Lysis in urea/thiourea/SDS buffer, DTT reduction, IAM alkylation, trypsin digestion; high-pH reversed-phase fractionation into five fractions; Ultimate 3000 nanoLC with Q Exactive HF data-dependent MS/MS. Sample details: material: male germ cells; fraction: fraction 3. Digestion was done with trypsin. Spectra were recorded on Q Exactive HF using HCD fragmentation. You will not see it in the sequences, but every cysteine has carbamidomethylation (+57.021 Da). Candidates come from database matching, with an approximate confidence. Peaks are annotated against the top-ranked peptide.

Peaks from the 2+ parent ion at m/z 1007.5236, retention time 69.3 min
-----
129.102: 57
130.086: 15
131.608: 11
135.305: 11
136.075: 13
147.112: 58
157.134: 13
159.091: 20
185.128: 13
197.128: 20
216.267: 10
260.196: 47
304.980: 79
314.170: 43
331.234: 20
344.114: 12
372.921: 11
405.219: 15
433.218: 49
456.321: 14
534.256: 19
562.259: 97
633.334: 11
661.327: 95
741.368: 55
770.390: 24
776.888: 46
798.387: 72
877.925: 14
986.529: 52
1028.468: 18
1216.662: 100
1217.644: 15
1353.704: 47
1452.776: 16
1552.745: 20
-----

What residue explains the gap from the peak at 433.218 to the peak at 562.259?
Measured gap 129.041 versus residue mass 129.043: a match to glutamate (E).

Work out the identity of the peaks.
y1 +K (147.112), y2 +L (260.196), y3 +A (331.234), y12 (1216.662), y13 +H (1353.704), y14 +V (1452.776), b4 (433.218), b5 +E (562.259), b6 +V (661.327), b7 +H (798.387), b14++ (741.368), b15++ +A (776.888), b17++ +MA (877.925), y1-H2O (129.102), y1-NH3 (130.086), a6 (633.334), a7 (770.390), internal-AL-CO (157.134), internal-AL (185.128), internal-LEA (314.170)

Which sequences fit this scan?
(-17.03)-QALHEVHPISSGLEAMALK [very strong, 99%]

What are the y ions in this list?
y1, y2, y3, y12, y13 and y14.

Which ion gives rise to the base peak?
mz=1216.662; ion=y12; description=the last 12 residues (PISSGLEAMALK), charge 1+

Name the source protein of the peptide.
E3 ubiquitin-protein ligase CBL (Cbl, P22682), residues 205 to 223.

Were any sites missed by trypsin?
No site was missed.